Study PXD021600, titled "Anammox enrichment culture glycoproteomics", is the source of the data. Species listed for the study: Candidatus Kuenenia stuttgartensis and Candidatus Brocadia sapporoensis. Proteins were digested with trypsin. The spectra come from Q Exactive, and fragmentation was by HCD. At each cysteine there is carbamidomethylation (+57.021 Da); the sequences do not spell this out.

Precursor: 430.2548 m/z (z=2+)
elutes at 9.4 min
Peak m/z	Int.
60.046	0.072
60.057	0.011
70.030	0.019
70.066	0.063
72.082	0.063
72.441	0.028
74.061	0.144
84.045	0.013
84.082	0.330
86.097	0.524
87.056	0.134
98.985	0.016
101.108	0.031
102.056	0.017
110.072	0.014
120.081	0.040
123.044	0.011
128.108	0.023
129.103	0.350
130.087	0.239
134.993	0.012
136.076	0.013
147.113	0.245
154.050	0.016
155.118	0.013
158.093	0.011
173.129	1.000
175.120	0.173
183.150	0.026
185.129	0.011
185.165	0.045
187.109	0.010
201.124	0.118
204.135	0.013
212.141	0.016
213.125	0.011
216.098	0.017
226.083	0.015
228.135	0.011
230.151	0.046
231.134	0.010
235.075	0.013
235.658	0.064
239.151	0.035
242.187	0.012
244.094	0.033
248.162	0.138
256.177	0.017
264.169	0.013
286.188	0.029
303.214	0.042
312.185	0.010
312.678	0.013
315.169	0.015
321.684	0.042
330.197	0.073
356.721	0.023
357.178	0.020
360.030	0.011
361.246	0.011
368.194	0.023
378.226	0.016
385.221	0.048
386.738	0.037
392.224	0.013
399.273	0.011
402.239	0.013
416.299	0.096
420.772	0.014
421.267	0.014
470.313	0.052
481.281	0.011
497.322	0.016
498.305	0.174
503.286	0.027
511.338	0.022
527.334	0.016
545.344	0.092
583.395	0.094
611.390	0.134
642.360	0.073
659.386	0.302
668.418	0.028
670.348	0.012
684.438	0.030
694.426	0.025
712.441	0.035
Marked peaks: 60.05 a1+, 84.05 E-H2O immonium, 84.08 K-NH3 immonium, 86.10 L/I immonium, 87.06 N immonium, 101.11 K immonium, 102.06 E immonium, 158.09 y1-NH3+, 173.13 a2+, 175.12 y1+, 201.12 b2+, 216.10 NE-CO internal, 226.08 NE-H2O internal, 228.14 LN internal, 242.19 LK internal, 244.09 NE internal, 264.17 y4-H2O++, 286.19 y2-NH3+, 303.21 y2+, 315.17 b3+, 321.68 y5-NH3++, 330.20 y5++, 357.18 LNE internal, 378.23 y6-NH3++, 386.74 y6++, 399.27 y3-NH3+, 416.30 y3+, 527.33 y4-H2O+, 545.34 y4+, 642.36 y5-NH3+, 659.39 y5+
Interpretation: SLNELKR
ID confidence: firm, 99%
Alternatives: none close
Modified residues: none
Molecular formula: C36H66N12O12
Share of listed intensity explained: 56%
Neutral mass: 858.495 Da
Residues whose order the peaks leave open: none
Probably mixed in: VREIITK (2+), giving 147.11 y1+, 248.16 y2+, 256.18 b2+, 361.25 y3+, 385.22 b3+, 498.31 b4+, 611.39 b5+, 712.44 b6+